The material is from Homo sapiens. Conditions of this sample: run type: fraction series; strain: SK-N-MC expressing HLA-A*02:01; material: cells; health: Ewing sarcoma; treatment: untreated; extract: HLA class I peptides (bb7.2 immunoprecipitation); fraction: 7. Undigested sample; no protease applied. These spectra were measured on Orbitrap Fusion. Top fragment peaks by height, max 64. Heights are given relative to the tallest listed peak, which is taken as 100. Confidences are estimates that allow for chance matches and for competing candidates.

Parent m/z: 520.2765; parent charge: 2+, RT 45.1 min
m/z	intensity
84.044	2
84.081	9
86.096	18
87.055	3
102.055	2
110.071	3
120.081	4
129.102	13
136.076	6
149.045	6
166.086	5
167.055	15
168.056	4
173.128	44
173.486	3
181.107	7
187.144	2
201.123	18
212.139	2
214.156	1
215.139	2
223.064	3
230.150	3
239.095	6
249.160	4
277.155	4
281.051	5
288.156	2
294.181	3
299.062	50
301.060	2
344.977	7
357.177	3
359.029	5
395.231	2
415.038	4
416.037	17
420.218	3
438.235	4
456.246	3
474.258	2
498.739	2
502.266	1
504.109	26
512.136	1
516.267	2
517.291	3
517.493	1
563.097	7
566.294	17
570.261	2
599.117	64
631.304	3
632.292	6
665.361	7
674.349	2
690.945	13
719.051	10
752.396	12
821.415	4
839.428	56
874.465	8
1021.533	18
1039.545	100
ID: SLSSVGNTKF
Est. probability: 99%
Modifications: none
Chemical formula: C45H74N12O16
Monoisotopic mass: 1038.5346 Da
Mass error: +3.7 ppm
Share of listed intensity explained: 49%
Cleavages seen: 7 of 9
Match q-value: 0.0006
Measured neutral mass: 1038.538 Da
Residues the ladder does not order: S1-L2, G6-N7
Peaks accounted for:
84.044	2	none
84.081	9	imm(K-NH3)
86.096	18	imm(L/I)
87.055	3	imm(N)
102.055	2	none
110.071	3	none
120.081	4	imm(F)
129.102	13	none
136.076	6	none
149.045	6	none
166.086	5	y1
167.055	15	none
168.056	4	none
173.128	44	a2
173.486	3	none
181.107	7	none
187.144	2	none
201.123	18	b2
212.139	2	none
214.156	1	none
215.139	2	none
223.064	3	none
230.150	3	none
239.095	6	none
249.160	4	none
277.155	4	y2-NH3
281.051	5	none
288.156	2	b3
294.181	3	y2
299.062	50	none
301.060	2	none
344.977	7	none
357.177	3	b4-H2O
359.029	5	none
395.231	2	y3
415.038	4	none
416.037	17	none
420.218	3	y8(2+)
438.235	4	none
456.246	3	b5-H2O
474.258	2	b5
498.739	2	none
502.266	1	none
504.109	26	none
512.136	1	none
516.267	2	none
517.291	3	none
517.493	1	none
563.097	7	none
566.294	17	y5
570.261	2	none
599.117	64	none
631.304	3	none
632.292	6	none
665.361	7	y6
674.349	2	none
690.945	13	none
719.051	10	none
752.396	12	y7
821.415	4	y8-H2O
839.428	56	y8
874.465	8	b9
1021.533	18	none
1039.545	100	prec